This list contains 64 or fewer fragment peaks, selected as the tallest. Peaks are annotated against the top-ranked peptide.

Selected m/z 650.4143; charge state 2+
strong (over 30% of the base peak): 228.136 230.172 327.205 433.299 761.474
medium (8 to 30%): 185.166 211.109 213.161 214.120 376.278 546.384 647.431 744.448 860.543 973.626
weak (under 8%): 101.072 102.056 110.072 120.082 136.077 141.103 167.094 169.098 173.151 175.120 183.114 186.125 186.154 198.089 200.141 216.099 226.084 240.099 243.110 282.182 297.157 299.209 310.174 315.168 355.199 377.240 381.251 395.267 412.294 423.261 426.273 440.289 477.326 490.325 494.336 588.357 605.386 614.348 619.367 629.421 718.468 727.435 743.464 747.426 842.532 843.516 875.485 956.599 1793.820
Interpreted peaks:
* 376.28 = y1
* 433.30 = y2
* 546.38 = y3
* 647.43 = y4
* 761.47 = y5
* 860.54 = y6
* 973.63 = y7
* 228.14 = b2
* 327.21 = b3
* 440.29 = b4
* 629.42 = y4-H2O
* 743.46 = y5-H2O
* 744.45 = y5-NH3
* 842.53 = y6-H2O
* 843.52 = y6-NH3
* 956.60 = y7-NH3
* 211.11 = b2-NH3
* 310.17 = b3-NH3
* 423.26 = b4-NH3
* 200.14 = a2
* 299.21 = a3
* 412.29 = a4
* 185.17 = internal VL-CO
* 186.13 = internal NV-CO
* 198.09 = internal NT-H2O
* 213.16 = internal VL
* 214.12 = internal NV
* 216.10 = internal NT
* 297.16 = internal VNT-H2O
* 315.17 = internal VNT
* 426.27 = internal NVLV
* 230.17 = intact tag
Possible peptides: {"LNVLVNTLGK[+229.1629]": "high, 99%"}
Modifications: a TMT 6/10/11-plex tag on K10; Calculated mass: 1298.8125 Da; Error: +1.2 ppm; Cleavages seen: 8 of 9; Protein: 2-oxoglutarate dehydrogenase E1 component (odhA, Q59106); Taxon: Cupriavidus necator; Stretches of unproven order: L1-N2

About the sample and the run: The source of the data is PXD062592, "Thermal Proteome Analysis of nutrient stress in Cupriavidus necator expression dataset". This sample is of Cupriavidus necator H16 origin. Sample details: strain: H16; material: cells. The digesting enzyme was trypsin. Run on Q Exactive. Fragments with a clear isotope pattern were recalculated as singly charged ions.